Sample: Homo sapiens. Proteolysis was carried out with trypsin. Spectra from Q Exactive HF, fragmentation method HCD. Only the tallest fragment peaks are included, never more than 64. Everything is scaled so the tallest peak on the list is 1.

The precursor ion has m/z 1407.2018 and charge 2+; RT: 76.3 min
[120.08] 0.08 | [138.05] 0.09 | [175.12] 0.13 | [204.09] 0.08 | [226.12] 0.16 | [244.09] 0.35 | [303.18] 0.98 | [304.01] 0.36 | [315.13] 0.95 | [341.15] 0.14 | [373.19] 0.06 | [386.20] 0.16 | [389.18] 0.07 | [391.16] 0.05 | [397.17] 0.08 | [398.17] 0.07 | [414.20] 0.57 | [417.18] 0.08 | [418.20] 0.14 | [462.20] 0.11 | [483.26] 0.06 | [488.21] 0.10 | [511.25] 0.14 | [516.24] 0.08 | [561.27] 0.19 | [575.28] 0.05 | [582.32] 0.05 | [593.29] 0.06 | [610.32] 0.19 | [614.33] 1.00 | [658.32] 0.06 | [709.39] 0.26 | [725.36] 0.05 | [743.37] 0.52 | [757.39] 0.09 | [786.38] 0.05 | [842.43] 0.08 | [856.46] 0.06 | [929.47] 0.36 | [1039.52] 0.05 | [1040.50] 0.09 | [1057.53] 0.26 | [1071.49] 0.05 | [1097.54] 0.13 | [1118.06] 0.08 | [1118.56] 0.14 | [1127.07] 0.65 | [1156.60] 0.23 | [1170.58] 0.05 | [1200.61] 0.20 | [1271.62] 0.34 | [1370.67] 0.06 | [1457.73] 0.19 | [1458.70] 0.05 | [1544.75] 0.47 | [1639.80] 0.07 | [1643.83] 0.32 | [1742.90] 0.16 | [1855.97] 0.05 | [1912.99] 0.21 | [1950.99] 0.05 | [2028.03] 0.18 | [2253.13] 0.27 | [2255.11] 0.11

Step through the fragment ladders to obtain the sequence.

Precursor at m/z 1407.2018 and 2+, hence neutral mass 2812.389 Da.

y series (read from the C-terminus; start 19.018, water plus a proton):
y1 175.12: +156.10 = R
y2 303.18: +128.06 = Q
y3 418.20: +115.02 = D
y5 614.33: +196.13 = a mass that would fit P + V
y6 743.37: +129.04 = E
y7 842.43: +99.06 = V
y8 929.47: +87.04 = S
y9 1057.53: +128.06 = Q
y10 1156.60: +99.07 = V
y11 1271.62: +115.02 = D
y13 1457.73: +186.11 = a mass that would fit S + V
y14 1544.75: +87.02 = S
y15 1643.83: +99.08 = V
y16 1742.90: +99.07 = V
y17 1855.97: +113.07 = L/I
y18 1912.99: +57.02 = G
y19 2028.03: +115.04 = maybe D
y21 2253.13: +225.10 = a mass that would fit P + Q
What is left from the last y ion to MH+: 560.27 = residues not identified by this step

b ladder as read from the N-terminus, with a proton (1.007) as the base:
b2 244.09: +243.08 = a mass that would fit D + Q, or E + N, or G + W
b3 315.13: +71.04 = A
b4 414.20: +99.07 = V
b5 561.27: +147.07 = F
b6 658.32: +97.05 = P
b7 786.38: +128.06 = Q
b? 1170.58: +384.20 = residues not identified by this step

Putting the steps together: [gap 243.08]AVFPQ[gap 115.04]GLVVS[gap 186.11]DVQSVE[gap 196.13]DQR. This is not a full sequence. I and L are not distinguished.

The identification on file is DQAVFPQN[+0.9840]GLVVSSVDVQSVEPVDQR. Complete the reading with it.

The gap of 243.08 is DQ, calculated 243.086.
The gap of 115.04 is N[+0.9840], calculated 115.027.
The gap of 186.11 is SV, calculated 186.100.
The gap of 196.13 is PV, calculated 196.121.
Calculated mass 2812.388 Da; observed 2812.389 Da.

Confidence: 0.99
Peak annotations: 120.08 (imm(F)) | 175.12 (y1) | 226.12 (internal PQ) | 244.09 (b2) | 303.18 (y2) | 315.13 (b3) | 341.15 (internal PQN[+0.9840]) | 373.19 (internal FPQ) | 386.20 (a4) | 397.17 (b4-NH3) | 398.17 (internal PQN[+0.9840]G) | 414.20 (b4) | 418.20 (y3) | 488.21 (internal FPQN[+0.9840]) | 511.25 (internal PQN[+0.9840]GL) | 561.27 (b5) | 610.32 (internal PQN[+0.9840]GLV) | 614.33 (y5) | 658.32 (b6) | 725.36 (y6-H2O) | 743.37 (y6) | 786.38 (b7) | 842.43 (y7) | 929.47 (y8) | 1039.52 (y9-H2O) | 1040.50 (y9-NH3) | 1057.53 (y9) | 1118.06 (y21-H2O^2+) | 1118.56 (y21-NH3^2+) | 1127.07 (y21^2+) | 1156.60 (y10) | 1170.58 (b11) | 1200.61 (y22^2+) | 1271.62 (y11) | 1457.73 (y13) | 1544.75 (y14) | 1639.80 (b16-H2O) | 1643.83 (y15) | 1742.90 (y16) | 1855.97 (y17) | 1912.99 (y18) | 2028.03 (y19) | 2253.13 (y21)